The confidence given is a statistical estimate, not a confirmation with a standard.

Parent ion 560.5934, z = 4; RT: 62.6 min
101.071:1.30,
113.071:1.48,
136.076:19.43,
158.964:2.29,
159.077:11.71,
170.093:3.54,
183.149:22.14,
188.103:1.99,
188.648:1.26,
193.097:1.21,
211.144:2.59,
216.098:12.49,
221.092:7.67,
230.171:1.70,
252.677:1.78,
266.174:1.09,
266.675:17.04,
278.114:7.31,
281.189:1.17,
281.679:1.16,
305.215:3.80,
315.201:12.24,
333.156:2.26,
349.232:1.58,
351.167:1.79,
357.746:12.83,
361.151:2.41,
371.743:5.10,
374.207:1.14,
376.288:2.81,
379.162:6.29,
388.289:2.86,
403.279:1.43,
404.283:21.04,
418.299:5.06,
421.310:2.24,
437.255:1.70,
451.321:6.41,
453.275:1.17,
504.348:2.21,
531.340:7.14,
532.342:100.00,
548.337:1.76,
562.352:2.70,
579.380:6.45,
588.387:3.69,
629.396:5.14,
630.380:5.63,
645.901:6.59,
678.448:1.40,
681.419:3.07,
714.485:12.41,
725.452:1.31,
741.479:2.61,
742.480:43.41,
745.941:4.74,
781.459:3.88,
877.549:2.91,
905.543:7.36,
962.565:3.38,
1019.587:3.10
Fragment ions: y1 +K[TMTpro] (451.32) | y2 +Q (579.38) | y3 +V (678.45) | b1 +[TMTpro]-L (418.30) | b3 +PD (630.38) | b5++ +LK[TMTpro] (588.39) | b6++ +D (645.90) | b7++ +A (681.42) | b8++ +E (745.94) | b9++ +A (781.46) | y2-NH3 (562.35) | y2-NH3++ (281.68) | b4-H2O (725.45) | immonium Q (101.07) | cleaved tag (305.22)
Candidates, best first:
1) [TMTpro]-LPDLK[TMTpro]DAEAVQK[TMTpro]: fairly confident
Monoisotopic mass: 2238.3405 Da
From protein: Mitochondrial import receptor subunit TOM20 homolog (Tomm20, Q9DCC8)
Residues: 57-68
Species: Mus musculus

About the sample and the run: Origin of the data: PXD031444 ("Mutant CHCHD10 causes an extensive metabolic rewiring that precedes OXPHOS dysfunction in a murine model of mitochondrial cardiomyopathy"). Species: Mus musculus. Sample details: material: heart. Digestion enzyme: trypsin. The instrument was Orbitrap Fusion Lumos, and the fragmentation method was HCD.